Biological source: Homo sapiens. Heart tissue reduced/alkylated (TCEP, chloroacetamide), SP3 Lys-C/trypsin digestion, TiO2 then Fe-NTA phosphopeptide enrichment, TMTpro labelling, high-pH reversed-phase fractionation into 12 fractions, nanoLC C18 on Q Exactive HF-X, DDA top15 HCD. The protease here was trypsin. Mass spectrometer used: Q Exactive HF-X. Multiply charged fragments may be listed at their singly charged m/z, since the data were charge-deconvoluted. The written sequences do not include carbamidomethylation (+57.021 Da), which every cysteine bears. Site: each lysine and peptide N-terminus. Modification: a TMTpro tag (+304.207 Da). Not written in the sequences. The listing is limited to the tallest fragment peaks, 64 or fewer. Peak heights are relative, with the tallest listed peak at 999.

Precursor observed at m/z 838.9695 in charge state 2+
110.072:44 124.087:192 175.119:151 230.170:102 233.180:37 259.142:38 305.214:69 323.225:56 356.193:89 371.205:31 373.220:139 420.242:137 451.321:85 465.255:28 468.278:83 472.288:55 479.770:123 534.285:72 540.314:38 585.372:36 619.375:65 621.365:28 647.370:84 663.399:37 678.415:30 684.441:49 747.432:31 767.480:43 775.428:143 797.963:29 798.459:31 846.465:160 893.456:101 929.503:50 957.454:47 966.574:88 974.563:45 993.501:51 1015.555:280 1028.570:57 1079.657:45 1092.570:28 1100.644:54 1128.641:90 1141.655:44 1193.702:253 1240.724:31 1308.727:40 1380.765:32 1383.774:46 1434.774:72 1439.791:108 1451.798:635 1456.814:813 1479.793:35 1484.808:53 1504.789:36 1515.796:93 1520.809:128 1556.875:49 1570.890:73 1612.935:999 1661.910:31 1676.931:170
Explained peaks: y1 175.119 | y2-NH3 259.142 | intact tag 305.214 | y3-NH3 356.193 | y3 373.220 | b1 420.242 | y4 472.288 | b2 534.285 | y5 585.372 | a3 619.375 | b3 647.370 | y6 684.441 | a4 747.432 | y7-CH4SO 767.480 | b4 775.428 | b5 846.465 | b6-CH4SO 929.503 | y9-CH4SO 966.574 | b6 993.501 | b7-CH4SO 1028.570 | y10-CH4SO 1079.657 | b7 1092.570 | b8-CH4SO 1141.655 | y11-CH4SO 1193.702 | b9-CH4SO 1240.724 | b10-H2O 1383.774 | b11-H2O 1484.808 | prec 1676.931
Possible sequences:
1) DNIQAM(ox)VIVPTR (confidence 99%)
Calculated monoisotopic mass: 1675.9252 Da; Mass error: -0.4 ppm; Cleavages seen: 10 of 11; Protein: Probable ATP-dependent RNA helicase DDX6 (DDX6, P26196); Residues: 163-174; Observed mass: 1675.924 Da